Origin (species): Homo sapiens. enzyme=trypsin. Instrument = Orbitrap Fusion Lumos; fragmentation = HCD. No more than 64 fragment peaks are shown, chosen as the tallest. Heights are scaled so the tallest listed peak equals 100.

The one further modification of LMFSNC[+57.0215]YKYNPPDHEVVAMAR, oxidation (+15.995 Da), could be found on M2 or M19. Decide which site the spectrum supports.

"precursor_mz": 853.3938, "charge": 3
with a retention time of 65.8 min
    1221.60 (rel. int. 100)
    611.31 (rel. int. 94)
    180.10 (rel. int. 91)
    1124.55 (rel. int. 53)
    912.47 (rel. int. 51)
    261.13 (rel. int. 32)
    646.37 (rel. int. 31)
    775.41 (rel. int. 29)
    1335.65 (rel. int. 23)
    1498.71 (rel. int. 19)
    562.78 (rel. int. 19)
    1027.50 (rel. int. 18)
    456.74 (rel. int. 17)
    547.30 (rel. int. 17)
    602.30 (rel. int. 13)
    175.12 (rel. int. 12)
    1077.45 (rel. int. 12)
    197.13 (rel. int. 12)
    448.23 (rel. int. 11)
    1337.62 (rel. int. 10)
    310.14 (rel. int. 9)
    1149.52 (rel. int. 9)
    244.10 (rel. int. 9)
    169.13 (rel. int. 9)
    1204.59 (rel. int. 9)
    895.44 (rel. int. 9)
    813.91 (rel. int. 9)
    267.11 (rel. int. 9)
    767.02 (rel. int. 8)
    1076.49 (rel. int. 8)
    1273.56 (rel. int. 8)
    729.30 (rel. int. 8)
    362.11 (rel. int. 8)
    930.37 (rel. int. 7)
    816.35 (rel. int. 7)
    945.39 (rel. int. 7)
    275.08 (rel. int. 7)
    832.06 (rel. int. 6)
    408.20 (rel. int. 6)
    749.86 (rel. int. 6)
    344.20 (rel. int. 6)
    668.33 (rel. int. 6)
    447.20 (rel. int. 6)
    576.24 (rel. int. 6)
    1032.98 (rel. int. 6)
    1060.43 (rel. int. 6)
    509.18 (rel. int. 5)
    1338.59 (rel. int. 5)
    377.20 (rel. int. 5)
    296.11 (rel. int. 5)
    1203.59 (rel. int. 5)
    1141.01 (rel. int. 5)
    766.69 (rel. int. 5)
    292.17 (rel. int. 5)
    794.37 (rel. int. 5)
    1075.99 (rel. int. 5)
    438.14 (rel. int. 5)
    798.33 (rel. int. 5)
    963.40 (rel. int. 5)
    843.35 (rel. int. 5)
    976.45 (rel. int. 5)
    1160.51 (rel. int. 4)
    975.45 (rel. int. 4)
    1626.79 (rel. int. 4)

The residue carrying it is M2: LM[+15.9949]FSNC[+57.0215]YKYNPPDHEVVAMAR. Compatible with y11++ at 611.31, y10 at 1124.55 and y11 at 1221.60: M2. Not compatible: M19.

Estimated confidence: confident, 99%
Fragment matches: y1 = 175.12 | b2-CH4SO = 197.13 | b2 = 261.13 | int. NC[+57.0215] = 275.08 | int. YK = 292.17 | int. PPD = 310.14 | b3-CH4SO = 344.20 | int. SNC[+57.0215] = 362.11 | y3 = 377.20 | b3 = 408.20 | int. NC[+57.0215]Y = 438.14 | int. PPDH = 447.20 | y4 = 448.23 | y8++ = 456.74 | int. FSNC[+57.0215] = 509.18 | y5 = 547.30 | y10++ = 562.78 | int. PPDHE = 576.24 | y11-H2O++ = 602.30 | y11++ = 611.31 | y6 = 646.37 | y12++ = 668.33 | y13++ = 749.86 | y19+++ = 766.69 | y19+++ M+1 = 767.02 | y7 = 775.41 | y14++ = 813.91 | prec-CH4SO+++ = 832.06 | y15++ = 895.44 | y8 = 912.47 | y16++ = 975.45 | y9 = 1027.50 | y18++ = 1075.99 | y18++ M+1 = 1076.49 | y10 = 1124.55 | y19-NH3++ = 1141.01 | y19++ = 1149.52 | y11-H2O = 1203.59 | y11-NH3 = 1204.59 | y11 = 1221.60 | b10-CH4SO = 1273.56 | y12 = 1335.65 | y13 = 1498.71 | y14 = 1626.79